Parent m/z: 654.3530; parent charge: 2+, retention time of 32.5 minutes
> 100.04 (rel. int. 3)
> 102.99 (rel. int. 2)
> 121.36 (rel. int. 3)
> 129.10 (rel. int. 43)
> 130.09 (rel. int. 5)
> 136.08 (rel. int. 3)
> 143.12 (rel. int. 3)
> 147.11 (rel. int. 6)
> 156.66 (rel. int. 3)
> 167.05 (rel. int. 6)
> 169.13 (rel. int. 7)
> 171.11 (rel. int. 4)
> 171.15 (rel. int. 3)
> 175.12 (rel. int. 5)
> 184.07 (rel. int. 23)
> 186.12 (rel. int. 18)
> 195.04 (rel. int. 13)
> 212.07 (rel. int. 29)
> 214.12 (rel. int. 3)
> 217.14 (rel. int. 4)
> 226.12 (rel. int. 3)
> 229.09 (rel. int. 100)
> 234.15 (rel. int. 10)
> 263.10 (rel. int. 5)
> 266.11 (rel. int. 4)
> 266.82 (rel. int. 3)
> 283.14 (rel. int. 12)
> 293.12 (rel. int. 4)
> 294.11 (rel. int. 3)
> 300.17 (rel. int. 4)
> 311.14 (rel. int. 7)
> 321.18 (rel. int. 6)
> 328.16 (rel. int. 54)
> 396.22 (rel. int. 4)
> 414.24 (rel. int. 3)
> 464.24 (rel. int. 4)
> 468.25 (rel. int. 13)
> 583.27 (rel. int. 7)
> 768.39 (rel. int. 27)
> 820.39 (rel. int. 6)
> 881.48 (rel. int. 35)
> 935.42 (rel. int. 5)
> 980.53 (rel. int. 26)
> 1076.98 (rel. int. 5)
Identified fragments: 147.11 = y1+ +K; 234.15 = y2+ +S; 321.18 = y3+ +S; 468.25 = y4+ +F; 583.27 = y5+ +D; 768.39 = y7+ +GK; 881.48 = y8+ +L; 229.09 = b2+ +NN; 328.16 = b3+ +V; 129.10 = y1-H2O+; 130.09 = y1-NH3+; 212.07 = b2-NH3+; 311.14 = b3-NH3+; 300.17 = a3+; 143.12 = internal LG-CO; 171.11 = internal LG; 186.12 = internal GK; 214.12 = internal NV; 263.10 = internal DF
Call: NNVVLGKDFSSK, near certain
Modified residues: none | Monoisotopic mass: 1306.6881 Da | Precursor error: +2.5 ppm | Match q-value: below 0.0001 | Order not shown by the fragments: G6-K7

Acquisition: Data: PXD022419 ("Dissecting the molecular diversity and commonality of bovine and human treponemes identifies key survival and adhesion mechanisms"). Experimental condition: material: cell pellet. The enzyme used for digestion was trypsin. Instrument: Q Exactive.